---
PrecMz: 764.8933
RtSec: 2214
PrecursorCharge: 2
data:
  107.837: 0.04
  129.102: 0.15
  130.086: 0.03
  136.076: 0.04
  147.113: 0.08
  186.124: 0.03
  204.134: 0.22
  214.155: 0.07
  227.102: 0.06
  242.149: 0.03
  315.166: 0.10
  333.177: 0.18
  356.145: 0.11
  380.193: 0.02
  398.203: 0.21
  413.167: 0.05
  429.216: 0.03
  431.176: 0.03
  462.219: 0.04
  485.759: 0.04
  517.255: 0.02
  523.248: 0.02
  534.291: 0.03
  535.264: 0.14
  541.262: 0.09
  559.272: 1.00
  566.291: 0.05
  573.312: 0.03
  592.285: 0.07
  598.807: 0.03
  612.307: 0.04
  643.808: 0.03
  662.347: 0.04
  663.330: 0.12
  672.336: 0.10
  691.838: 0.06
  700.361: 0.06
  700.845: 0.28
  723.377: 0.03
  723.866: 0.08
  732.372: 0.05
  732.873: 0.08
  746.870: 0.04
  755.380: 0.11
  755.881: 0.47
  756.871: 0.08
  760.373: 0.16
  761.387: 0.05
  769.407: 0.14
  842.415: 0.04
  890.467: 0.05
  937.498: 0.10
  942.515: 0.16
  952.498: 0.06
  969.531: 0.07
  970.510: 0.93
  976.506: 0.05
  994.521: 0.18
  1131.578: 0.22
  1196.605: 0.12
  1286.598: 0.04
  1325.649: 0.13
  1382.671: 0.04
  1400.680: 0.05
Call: KGPN(+0.98)HGPAPIPEEGK
Probability correct: 0.98
PTMs: deamidation on N4
Calculated monoisotopic mass: 1527.7682 Da
Precursor error: +2.5 ppm
Intensity explained: 84%
Bonds covered: 12 of 14
Residues whose order the peaks leave open: P3-N4, P7-A8
Explained peaks:
- 129.10: y1-18
- 130.09: y1-17
- 147.11: y1
- 186.12: b2
- 204.13: y2
- 227.10: internal PE
- 315.17: y3-18
- 333.18: y3
- 356.15: internal PEE
- 380.19: b4-18
- 398.20: b4
- 413.17: internal PEEG
- 429.22: b9^2
- 462.22: y4
- 485.76: b10^2
- 517.26: b5-18
- 535.26: b5
- 541.26: y5-18
- 559.27: y5
- 566.29: y11^2
- 592.29: b6
- 598.81: b12^2
- 663.33: b13^2
- 672.34: y13^2
- 691.84: b14^2
- 700.85: y14^2
- 755.88: parent-18^2
- 760.37: b8
- 769.41: y7
- 937.50: y9
- 942.52: a10
- 952.50: b10-18
- 970.51: b10
- 976.51: y10-18
- 994.52: y10
- 1131.58: y11
- 1196.61: b12
- 1325.65: b13
- 1382.67: b14
- 1400.68: y14

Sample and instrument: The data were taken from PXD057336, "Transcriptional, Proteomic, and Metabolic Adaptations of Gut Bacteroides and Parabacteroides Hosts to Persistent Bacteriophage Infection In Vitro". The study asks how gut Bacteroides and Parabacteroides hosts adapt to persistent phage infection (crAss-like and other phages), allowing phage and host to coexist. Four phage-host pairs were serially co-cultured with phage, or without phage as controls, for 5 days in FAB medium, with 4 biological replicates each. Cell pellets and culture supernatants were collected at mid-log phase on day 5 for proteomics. The enzyme used for digestion was trypsin. Spectra were recorded on Orbitrap Exploris 480 using HCD fragmentation.